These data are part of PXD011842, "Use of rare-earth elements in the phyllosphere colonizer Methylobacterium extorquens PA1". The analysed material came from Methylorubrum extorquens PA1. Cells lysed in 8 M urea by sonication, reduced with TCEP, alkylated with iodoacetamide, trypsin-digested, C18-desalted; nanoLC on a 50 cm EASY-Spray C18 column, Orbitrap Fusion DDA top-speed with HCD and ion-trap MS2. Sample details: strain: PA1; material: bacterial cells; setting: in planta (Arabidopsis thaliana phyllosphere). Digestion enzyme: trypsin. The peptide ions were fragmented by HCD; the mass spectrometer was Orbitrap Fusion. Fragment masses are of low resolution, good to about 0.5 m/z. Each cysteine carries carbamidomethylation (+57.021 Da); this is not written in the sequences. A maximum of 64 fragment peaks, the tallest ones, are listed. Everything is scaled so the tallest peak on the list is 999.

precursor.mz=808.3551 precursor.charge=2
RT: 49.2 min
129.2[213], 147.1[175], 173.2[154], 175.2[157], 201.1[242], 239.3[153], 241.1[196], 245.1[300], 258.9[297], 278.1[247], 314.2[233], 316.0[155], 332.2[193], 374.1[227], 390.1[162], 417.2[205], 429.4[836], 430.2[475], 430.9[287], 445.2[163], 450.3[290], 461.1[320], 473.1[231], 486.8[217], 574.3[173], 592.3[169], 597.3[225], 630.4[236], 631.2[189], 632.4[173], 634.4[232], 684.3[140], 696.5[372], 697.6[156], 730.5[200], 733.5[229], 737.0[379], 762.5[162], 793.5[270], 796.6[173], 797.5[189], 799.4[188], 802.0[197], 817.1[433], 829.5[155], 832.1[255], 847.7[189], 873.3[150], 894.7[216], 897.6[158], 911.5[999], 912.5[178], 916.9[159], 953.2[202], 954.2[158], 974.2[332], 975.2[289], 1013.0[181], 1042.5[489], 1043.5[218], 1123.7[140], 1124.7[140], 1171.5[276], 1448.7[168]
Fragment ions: 129.2 -> y1-H2O+ | 147.1 -> y1+ | 173.2 -> a2+ | 201.1 -> b2+ | 278.1 -> y2+ | 332.2 -> y3-NH3+ | 417.2 -> a4+ | 445.2 -> b4+ | 450.3 -> y4+ | 574.3 -> b5+ | 597.3 -> y5+ | 696.5 -> y6+ | 697.6 -> y6+ isotope | 797.5 -> y7+ | 799.4 -> precursor-H2O++ | 911.5 -> y8+ | 912.5 -> y8+ isotope | 1042.5 -> y9+ | 1043.5 -> y9+ isotope | 1171.5 -> y10+
Candidates, best first:
* ISDEEMNTVM(ox)TAMK (confidence 99%)
Order taken from the database: I1-S2, D3-E4, T11-A12